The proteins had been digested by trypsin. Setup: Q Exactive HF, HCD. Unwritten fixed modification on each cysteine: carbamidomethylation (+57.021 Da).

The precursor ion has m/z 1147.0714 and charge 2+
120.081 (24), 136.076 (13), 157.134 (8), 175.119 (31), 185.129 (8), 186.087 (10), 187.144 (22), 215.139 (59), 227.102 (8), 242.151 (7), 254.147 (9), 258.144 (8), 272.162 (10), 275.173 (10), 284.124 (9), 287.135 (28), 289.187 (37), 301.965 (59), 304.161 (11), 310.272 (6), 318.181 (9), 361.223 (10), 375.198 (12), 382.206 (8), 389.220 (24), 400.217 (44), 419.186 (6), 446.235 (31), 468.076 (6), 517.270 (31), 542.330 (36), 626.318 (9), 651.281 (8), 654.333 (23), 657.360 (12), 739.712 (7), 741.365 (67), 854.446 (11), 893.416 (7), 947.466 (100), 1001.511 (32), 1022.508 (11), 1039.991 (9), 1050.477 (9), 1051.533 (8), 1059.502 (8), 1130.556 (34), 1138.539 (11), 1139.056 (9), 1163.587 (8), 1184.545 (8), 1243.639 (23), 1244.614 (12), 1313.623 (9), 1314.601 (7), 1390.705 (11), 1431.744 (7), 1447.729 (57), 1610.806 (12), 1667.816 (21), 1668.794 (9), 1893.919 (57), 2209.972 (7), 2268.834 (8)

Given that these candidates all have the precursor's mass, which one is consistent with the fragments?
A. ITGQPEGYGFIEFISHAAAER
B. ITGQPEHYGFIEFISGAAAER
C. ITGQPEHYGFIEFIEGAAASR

A, that is, ITGQPEGYGFIEFISHAAAER. How many b and y ions does each candidate match? 24 for A, 14 for B and 10 for C.

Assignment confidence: almost certain, 99%
Fragment matches: y1 (175.119); y2 (304.161); y3 (375.198); y4 (446.235); y5 (517.270); y6 (654.333); y7 (741.365); y8 (854.446); y9 (1001.511); y10 (1130.556); y11 (1243.639); y12 (1390.705); y13 (1447.729); y14 (1610.806); y15 (1667.816); y17 (1893.919); y17++ (947.466); y19++ (1039.991); b2 (215.139); b3 (272.162); b4 (400.217); b6 (626.318); b10 (1050.477); b11 (1163.587); y2-NH3 (287.135); b3-H2O (254.147); b4-H2O (382.206); a2 (187.144); precursor-NH3++ (1138.539); internal GQ (186.087); internal PE (227.102); internal PEG (284.124); internal GFI (318.181); internal PEGYGF (651.281); Imm-F (120.081); Imm-Y (136.076)